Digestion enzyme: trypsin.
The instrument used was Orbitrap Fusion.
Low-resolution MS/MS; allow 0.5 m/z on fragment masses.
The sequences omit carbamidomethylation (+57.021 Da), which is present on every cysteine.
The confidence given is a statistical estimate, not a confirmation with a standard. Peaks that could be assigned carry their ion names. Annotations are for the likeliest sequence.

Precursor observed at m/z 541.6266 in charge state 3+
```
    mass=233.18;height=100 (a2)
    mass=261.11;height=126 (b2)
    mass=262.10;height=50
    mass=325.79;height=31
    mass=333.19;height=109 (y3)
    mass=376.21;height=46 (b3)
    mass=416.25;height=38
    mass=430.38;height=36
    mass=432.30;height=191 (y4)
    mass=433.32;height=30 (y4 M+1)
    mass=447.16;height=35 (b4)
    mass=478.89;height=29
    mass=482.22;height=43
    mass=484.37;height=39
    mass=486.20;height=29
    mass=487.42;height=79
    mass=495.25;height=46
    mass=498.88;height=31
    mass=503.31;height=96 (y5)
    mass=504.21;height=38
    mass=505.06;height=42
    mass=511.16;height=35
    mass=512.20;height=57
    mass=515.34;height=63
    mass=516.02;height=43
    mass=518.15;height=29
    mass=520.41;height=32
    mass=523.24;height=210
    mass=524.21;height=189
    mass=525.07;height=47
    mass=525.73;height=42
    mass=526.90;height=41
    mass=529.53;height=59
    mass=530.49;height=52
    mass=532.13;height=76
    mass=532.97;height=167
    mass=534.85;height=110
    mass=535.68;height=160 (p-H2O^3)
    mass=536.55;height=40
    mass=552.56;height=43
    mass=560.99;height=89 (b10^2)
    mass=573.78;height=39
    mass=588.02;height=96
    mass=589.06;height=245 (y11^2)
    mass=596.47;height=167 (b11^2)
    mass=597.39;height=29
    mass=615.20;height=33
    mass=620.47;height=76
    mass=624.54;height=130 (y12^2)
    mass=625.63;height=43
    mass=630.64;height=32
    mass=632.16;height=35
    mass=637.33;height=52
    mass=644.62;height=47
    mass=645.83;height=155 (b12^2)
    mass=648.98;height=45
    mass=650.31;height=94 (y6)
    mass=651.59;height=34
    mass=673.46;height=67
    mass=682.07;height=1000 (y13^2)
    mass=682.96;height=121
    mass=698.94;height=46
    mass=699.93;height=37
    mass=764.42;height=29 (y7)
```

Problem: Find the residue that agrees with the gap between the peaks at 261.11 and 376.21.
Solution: Difference 115.10, in line with aspartate (D) (residue mass 115.03).

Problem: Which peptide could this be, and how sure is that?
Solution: FLDAGNKLNFAVASR
Chance of being right: 99%
Close rivals: nothing close

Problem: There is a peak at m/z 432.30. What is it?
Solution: m/z 432.30: y4, the last 4 residues (VASR), charge 1+.